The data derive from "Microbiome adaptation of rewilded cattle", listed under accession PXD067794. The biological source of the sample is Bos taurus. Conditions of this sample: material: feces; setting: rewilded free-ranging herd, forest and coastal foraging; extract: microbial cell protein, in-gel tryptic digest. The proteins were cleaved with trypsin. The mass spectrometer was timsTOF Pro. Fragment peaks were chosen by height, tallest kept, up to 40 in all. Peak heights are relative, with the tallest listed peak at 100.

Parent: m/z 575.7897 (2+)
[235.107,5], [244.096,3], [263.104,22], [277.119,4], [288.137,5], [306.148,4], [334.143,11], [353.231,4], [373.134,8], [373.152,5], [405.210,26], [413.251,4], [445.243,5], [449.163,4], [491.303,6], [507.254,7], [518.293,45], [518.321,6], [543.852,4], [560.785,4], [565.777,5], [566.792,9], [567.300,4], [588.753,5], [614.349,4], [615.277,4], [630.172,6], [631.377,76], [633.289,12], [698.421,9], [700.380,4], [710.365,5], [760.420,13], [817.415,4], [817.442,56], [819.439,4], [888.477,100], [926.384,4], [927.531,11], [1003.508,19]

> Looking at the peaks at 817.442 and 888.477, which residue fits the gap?
The spacing of 71.035 matches alanine (A), whose residue mass is 71.037.

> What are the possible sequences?
* FDAGELITQ[+0.9840]R (confident)

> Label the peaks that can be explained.
mz,ion
888.477,y8
631.377,y5
817.442,y7
518.293,y4
405.210,y3
263.104,b2
1003.508,y9
760.420,y6
633.289,b6
334.143,b3
566.792,parent-H2O^2+
373.134,internal DAGE
235.107,a2
373.152,b4-H2O
615.277,b6-H2O
614.349,y5-NH3
306.148,a3
244.096,internal DAG